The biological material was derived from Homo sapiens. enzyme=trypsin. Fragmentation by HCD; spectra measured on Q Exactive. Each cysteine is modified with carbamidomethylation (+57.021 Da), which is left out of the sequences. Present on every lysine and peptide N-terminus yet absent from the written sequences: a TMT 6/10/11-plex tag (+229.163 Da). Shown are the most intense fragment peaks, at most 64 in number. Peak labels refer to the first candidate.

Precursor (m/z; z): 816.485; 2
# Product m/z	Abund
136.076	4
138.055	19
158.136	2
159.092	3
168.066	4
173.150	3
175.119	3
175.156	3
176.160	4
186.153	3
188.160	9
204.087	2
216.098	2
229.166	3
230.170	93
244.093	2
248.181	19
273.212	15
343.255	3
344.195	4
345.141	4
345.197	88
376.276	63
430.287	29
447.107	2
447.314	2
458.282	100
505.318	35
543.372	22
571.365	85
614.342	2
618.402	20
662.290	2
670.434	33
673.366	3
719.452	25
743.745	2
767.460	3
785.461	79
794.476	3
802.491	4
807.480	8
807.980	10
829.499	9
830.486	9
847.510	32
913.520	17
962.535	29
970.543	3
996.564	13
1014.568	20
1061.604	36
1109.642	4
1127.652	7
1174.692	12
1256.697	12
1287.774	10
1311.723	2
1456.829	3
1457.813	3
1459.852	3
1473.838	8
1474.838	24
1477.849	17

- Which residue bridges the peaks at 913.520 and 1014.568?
  gap=101.048; residue=threonine (T); residue mass=101.048

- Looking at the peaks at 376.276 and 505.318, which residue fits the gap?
  The gap amounts to 129.042; the matching residue is glutamate (E) at residue mass 129.043.

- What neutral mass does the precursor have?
  The neutral mass is 1630.955 Da, from (m/z − 1.00728) × 2.

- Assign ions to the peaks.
  y1 +K (376.28); y2 +E (505.32); y3 +I (618.40); y4 +T (719.45); y5 +Q (847.51); y6 +D (962.54); y7 +V (1061.60); y8 +I (1174.69); y9 +L (1287.77); b1 +D (345.20); b2 +L (458.28); b3 +I (571.37); b4 +V (670.43); b5 +D (785.46); b6 +Q (913.52); b7 +T (1014.57); b8 +I (1127.65); b9 +E (1256.70); y5-H2O (829.50); y5-NH3 (830.49); b7-H2O (996.56); b8-H2O (1109.64); a2 (430.29); a3 (543.37); parent-H2O++ (807.48); parent-NH3++ (807.98); DQ-CO internal (216.10); DQ internal (244.09); DQT internal (345.14); intact tag (230.17)

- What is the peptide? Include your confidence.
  {"DLIVDQTIEK": 0.85, "DLLVDQTIEK": 0.10}

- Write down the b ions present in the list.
  b1, b2, b3, b4, b5, b6, b7, b8 and b9.

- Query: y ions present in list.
  y1, y2, y3, y4, y5, y6, y7, y8 and y9.